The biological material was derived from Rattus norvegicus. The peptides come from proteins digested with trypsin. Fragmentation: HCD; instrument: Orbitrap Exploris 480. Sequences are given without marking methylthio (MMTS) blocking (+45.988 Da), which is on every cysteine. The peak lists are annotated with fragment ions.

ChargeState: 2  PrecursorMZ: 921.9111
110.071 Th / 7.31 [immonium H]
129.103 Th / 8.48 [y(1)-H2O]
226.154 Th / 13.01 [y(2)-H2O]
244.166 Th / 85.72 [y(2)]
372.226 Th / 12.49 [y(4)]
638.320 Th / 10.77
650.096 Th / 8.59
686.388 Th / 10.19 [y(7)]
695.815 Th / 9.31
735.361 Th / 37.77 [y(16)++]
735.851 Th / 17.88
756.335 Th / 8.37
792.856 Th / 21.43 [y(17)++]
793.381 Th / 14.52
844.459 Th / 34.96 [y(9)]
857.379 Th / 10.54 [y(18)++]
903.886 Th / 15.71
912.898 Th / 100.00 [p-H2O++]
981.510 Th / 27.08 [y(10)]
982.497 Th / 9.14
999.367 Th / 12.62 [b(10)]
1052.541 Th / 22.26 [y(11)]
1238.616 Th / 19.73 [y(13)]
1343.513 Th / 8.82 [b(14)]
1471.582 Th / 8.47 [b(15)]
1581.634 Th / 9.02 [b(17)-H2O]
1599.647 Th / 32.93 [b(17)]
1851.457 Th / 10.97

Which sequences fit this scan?
EEDSGSGEAHSASVQGAPK (very high)

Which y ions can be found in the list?
y2, y4, y7, y9, y10, y11, y13, y16, y17 and y18.

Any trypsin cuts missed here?
The peptide contains none.

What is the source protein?
WASH complex subunit 1 (Washc1, B2RYF7), residues 343 to 361; the same sequence is also encoded elsewhere (other genes: 2).